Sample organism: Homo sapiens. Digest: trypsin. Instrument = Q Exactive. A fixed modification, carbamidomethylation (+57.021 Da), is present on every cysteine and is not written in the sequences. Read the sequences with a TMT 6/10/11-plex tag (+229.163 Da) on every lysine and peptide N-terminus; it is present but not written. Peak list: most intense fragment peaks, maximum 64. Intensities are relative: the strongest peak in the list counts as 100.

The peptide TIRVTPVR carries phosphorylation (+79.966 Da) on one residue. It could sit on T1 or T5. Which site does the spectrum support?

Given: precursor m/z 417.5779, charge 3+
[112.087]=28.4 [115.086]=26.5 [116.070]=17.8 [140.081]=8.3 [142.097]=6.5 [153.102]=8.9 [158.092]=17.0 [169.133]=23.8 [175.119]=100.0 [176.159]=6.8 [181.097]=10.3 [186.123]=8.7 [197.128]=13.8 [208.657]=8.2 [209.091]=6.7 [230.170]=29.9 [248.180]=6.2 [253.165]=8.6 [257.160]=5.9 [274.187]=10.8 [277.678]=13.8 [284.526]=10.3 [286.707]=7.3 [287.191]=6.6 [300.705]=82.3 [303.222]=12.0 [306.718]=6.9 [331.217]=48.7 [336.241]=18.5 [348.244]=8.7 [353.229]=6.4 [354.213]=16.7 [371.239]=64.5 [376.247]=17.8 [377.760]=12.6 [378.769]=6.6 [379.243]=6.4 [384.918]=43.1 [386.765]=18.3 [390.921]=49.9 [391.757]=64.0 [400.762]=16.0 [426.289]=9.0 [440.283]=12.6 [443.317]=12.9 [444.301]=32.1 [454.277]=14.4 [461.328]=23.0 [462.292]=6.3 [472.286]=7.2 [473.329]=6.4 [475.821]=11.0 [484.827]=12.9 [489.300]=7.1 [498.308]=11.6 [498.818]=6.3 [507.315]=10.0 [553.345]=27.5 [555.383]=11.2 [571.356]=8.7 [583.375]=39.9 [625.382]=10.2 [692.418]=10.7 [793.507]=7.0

The modification is assigned to T5: TIRVT[+79.9663]PVR. Putting the modification on T5 matches b3++ at 300.705, b1 at 331.217 and b2 at 444.301; putting it on T1 does not.

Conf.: 99%
Fragment matches: {"Imm-R-NH3": 112.09, "y1-NH3": 158.09, "int. PV-CO": 169.13, "y1": 175.12, "y3++": 186.12, "int. PV": 197.13, "intact tag": 230.17, "y2-NH3": 257.16, "y2": 274.19, "b3++": 300.71, "a1": 303.22, "b1": 331.22, "y3-H2O": 353.23, "y3-NH3": 354.21, "y3": 371.24, "parent-H3PO4+++": 384.92, "b5-H3PO4++": 391.76, "b2-H2O": 426.29, "b6-H3PO4++": 440.28, "b2": 444.30, "y4-H3PO4": 454.28, "y5-H3PO4": 553.35, "b3-NH3": 583.38}